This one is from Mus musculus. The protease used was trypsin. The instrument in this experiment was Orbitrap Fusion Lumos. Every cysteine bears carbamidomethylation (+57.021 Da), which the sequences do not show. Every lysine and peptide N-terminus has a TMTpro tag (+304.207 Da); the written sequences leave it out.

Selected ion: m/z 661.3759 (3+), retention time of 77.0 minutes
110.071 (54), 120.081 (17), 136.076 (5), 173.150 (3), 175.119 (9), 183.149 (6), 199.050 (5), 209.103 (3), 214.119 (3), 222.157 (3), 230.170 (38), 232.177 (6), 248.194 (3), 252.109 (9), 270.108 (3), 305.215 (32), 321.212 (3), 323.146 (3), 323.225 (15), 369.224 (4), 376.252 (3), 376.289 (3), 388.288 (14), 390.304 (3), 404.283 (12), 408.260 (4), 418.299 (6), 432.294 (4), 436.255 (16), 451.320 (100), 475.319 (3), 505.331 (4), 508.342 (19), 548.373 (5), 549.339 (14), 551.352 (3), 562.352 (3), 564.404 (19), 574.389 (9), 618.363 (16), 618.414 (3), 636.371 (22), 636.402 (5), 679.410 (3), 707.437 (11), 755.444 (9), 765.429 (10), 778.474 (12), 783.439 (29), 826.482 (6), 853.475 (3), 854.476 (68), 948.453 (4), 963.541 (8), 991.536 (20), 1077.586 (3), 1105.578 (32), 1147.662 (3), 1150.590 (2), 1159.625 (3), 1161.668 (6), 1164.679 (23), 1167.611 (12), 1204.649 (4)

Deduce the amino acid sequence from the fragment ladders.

Precursor m/z 661.3759, charge 3+, neutral mass 1981.106 Da.

Stepping through the y ions from the C-terminus, beginning from water plus a proton (19.018):
y1 451.320: +432.302 = K(+304.21)
y2 508.342: +57.022 = G
y3 636.402: +128.060 = Q
y4 707.437: +71.035 = A
y5 778.474: +71.037 = A
What is left from the last y ion to MH+: 1203.64 = unidentified residues

b ladder, starting at 1.007 for a proton, read from the N-terminus:
b1 436.255: +435.248 = M with the terminal +304.21
b2 549.339: +113.084 = L/I
b3 636.371: +87.032 = S
b4 783.439: +147.068 = F
b5 854.476: +71.037 = A
b6 991.536: +137.060 = H
b7 1105.578: +114.042 = N
b8 1204.649: +99.071 = V

Matched to MISFAHNVAAQGK, 1981.106 Da calc. Note that the steps do not separate L from I.

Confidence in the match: confident, 99%
Peak annotations: 451.32 (y1+) | 508.34 (y2+) | 636.40 (y3+) | 707.44 (y4+) | 778.47 (y5+) | 436.26 (b1+) | 549.34 (b2+) | 636.37 (b3+) | 783.44 (b4+) | 854.48 (b5+) | 991.54 (b6+) | 1105.58 (b7+) | 1204.65 (b8+) | 618.36 (b3-H2O+) | 765.43 (b4-H2O+) | 408.26 (a1+) | 755.44 (a4+) | 826.48 (a5+) | 963.54 (a6+) | 1077.59 (a7+) | 209.10 (int(AH)) | 214.12 (int(NV)) | 252.11 (int(HN)) | 323.15 (int(AHN)) | 110.07 (imm(H)) | 120.08 (imm(F)) | 305.22 (tag ion)